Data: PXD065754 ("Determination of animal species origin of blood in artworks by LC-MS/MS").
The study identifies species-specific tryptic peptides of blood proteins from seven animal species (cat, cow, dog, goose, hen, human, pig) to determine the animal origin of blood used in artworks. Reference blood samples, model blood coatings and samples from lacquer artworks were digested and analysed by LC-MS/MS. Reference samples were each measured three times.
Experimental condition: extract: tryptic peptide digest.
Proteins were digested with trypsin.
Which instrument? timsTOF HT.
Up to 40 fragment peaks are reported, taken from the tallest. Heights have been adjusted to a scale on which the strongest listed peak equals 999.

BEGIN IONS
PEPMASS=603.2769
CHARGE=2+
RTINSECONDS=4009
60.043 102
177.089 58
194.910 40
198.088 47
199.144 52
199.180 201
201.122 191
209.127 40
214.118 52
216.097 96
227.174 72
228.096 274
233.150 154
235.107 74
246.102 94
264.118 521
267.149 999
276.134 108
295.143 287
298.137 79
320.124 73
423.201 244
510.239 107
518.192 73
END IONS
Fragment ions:
ion	m/z
y2	177.089
y3	264.118
b2	295.143
b3	423.201
b4	510.239
a2	267.149
internal-QS-H2O	198.088
internal-LS	201.122
internal-QS	216.097
internal-SF	235.107
internal-FQ	276.134
internal-FGD	320.124
Interpretation: FFQSFGDLSSA
Est. probability: 0.99
Modified residues: none
Chemical formula: C56H76N12O18
Mass error: -0.7 ppm
Intensity explained: 69%
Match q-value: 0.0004
Taxon: Felis catus
Measured neutral mass: 1204.539 Da